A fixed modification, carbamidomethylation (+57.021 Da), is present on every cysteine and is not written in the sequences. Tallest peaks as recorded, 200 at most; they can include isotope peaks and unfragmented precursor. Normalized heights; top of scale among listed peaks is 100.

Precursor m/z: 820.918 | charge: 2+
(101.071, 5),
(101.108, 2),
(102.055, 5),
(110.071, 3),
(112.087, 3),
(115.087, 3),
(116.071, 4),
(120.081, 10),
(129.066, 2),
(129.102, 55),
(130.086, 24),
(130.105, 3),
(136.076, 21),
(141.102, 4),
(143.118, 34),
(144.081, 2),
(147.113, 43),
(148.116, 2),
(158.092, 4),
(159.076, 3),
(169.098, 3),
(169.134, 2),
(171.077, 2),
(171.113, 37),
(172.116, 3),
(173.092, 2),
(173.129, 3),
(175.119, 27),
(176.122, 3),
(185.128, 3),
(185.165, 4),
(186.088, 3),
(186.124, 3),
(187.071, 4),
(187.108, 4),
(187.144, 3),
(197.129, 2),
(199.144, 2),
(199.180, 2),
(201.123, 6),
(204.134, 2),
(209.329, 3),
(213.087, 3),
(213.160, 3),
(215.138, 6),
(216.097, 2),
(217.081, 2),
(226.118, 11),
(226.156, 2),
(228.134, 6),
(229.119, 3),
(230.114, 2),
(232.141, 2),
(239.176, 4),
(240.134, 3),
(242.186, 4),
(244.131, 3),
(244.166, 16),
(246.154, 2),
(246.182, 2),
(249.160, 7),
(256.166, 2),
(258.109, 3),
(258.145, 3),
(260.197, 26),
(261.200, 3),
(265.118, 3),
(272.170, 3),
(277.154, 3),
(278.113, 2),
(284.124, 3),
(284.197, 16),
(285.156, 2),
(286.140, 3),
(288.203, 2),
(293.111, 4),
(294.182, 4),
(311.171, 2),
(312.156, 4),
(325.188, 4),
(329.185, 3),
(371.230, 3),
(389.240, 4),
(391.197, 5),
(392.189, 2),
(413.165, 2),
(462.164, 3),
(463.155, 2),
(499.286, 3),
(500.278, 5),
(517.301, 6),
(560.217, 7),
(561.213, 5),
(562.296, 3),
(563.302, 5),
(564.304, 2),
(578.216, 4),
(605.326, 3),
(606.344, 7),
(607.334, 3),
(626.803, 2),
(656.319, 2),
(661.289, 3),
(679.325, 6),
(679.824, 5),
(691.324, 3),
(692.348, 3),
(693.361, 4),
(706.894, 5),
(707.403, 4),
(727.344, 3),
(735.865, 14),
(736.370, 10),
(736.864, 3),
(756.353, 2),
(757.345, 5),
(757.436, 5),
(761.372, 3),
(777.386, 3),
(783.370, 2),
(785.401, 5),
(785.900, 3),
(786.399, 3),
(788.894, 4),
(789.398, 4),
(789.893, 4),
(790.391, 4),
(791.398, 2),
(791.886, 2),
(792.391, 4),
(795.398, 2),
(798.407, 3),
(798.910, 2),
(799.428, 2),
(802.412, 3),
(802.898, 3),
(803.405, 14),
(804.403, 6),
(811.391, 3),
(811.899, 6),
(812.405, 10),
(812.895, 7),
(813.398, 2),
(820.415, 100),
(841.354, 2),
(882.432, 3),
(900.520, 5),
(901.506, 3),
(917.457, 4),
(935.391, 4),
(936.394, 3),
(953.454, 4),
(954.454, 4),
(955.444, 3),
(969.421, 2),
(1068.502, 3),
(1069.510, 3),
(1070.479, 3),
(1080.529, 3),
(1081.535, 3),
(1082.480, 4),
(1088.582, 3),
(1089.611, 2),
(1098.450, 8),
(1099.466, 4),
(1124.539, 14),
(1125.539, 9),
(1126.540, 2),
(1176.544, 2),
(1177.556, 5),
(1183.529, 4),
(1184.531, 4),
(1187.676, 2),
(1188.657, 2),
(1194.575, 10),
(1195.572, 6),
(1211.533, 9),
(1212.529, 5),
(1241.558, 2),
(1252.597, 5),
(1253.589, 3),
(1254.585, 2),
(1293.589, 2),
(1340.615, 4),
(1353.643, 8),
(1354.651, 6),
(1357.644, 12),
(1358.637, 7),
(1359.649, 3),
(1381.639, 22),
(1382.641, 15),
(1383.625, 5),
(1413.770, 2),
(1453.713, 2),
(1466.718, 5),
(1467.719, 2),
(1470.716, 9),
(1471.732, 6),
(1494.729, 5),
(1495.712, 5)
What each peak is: imm Q (101.071), imm K (101.108), imm E (102.055), imm R-17 (112.087), y1-18 (129.102), y1-17 (130.086), y1-18 iso1 (130.105), imm Y (136.076), a2 (143.118), y1 (147.113), y1 iso1 (148.116), b2 (171.113), b2 iso1 (172.116), int(VL-28) (185.165), int(VL) (213.160), int(QE-28) (230.114), y2-18 (242.186), int(LY-28) (249.160), int(QE) (258.109), y2 (260.197), y2 iso1 (261.200), int(LY) (277.154), int(YN) (278.113), b3 (284.197), y3-18 (371.230), y3 (389.240), int(LYN) (391.197), y4-18 (499.286), y4-17 (500.278), y4 (517.301), b10(2+) (626.803), y10(2+) (679.325), y10(2+) iso1 (679.824), b11(2+) (691.324), y11-17(2+) (727.344), y11(2+) (735.865), y11(2+) iso1 (736.370), y6 (761.372), y12(2+) (785.401), y12(2+) iso1 (785.900), y12(2+) iso2 (786.399), p-17(2+) (812.405), y8 (1080.529), y8 iso1 (1081.535), b9 (1124.539), b9 iso1 (1125.539), b9 iso2 (1126.540), y9-17 (1177.556), y9 (1194.575), y9 iso1 (1195.572), b10 (1252.597), b10 iso1 (1253.589), b10 iso2 (1254.585), y10-17 (1340.615), a11 (1353.643), a11 iso1 (1354.651), y10 (1357.644), y10 iso1 (1358.637), y10 iso2 (1359.649), b11 (1381.639), b11 iso1 (1382.641), y11-17 (1453.713), y11 (1470.716), y11 iso1 (1471.732), b12 (1494.729)
ID: AVLYNYRQ[Deamidated]N[Deamidated]QELK, 0.98
Mods: deamidation on Q8 and deamidation on N9
Explained intensity: 48%
Backbone bonds with an ion: 10 of 12
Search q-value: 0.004
Protein: Complement C3 (C3, P01024)
Observed mass: 1639.821 Da

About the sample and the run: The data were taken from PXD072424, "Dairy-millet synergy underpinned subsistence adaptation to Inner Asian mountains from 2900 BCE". The sample analysed here came from Homo sapiens. Sample details: material: dental calculus; extract: EDTA demineralization, FASP tryptic digest. The digestion used trypsin. Spectra were acquired on Q Exactive HF.